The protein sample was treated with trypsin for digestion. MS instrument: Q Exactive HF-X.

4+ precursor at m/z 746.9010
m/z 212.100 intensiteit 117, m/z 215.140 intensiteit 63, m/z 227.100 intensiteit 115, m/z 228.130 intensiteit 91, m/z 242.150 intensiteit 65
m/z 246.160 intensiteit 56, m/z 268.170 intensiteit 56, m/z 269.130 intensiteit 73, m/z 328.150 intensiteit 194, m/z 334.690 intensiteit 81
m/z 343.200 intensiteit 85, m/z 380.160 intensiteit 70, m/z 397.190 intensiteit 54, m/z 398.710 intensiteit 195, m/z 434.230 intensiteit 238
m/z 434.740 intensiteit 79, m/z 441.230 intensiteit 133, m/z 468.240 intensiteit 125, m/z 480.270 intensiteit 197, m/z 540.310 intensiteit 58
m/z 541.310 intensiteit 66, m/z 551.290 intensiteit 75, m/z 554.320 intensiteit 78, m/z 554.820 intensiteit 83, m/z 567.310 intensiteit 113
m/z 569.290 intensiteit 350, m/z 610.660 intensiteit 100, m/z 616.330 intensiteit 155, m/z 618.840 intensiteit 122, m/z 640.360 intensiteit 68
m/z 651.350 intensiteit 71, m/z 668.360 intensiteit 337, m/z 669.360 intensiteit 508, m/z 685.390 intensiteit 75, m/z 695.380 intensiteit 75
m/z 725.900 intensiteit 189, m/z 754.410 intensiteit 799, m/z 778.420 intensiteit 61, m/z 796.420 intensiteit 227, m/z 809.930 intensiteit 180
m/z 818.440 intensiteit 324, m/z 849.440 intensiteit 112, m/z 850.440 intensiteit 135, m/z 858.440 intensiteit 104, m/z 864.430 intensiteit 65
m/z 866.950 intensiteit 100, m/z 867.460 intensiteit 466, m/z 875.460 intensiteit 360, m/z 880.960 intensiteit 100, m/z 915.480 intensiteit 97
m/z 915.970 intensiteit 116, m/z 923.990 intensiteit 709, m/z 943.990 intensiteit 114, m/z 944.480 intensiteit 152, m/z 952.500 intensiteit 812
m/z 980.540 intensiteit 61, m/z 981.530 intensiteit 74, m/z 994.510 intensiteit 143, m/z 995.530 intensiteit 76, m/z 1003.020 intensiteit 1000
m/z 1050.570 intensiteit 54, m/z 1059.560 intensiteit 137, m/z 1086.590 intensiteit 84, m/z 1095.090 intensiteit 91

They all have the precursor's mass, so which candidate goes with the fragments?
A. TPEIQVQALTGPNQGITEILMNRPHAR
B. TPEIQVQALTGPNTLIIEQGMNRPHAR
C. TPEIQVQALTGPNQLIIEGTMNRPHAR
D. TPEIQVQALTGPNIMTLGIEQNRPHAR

(A)
Per candidate, the matched b and y ions number 22 for A, 17 for B, 18 for C and 17 for D.

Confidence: 98%
Assignments: LT internal at 215.140, IQ internal at 242.150, y2 at 246.160, b3 at 328.150, ALTG internal at 343.200, b4 at 441.230, y4 at 480.270, b5-18 at 551.290, y9^2+ at 554.320, y9^2+ isotope at 554.820, PEIQV internal at 567.310, b5 at 569.290, y16^3+ at 616.330, y10^2+ at 618.840, b6 at 668.360, y11^2+ at 669.360, y12^2+ at 725.900, y13^2+ at 754.410, b7-18 at 778.420, b7 at 796.420, y14-17^2+ at 809.930, y14^2+ at 818.440, b8-18 at 849.440, b8-17 at 850.440, y7-17 at 864.430, y15-17^2+ at 866.950, b8 at 867.460, y15^2+ at 875.460, y16-17^2+ at 915.480, y16^2+ at 923.990, y17-17^2+ at 943.990, y17^2+ at 952.500, b9 at 980.540, y18-17^2+ at 994.510, precursor^3+ at 995.530, y18^2+ at 1003.020, y19-18^2+ at 1050.570, y19^2+ at 1059.560, y20^2+ at 1095.090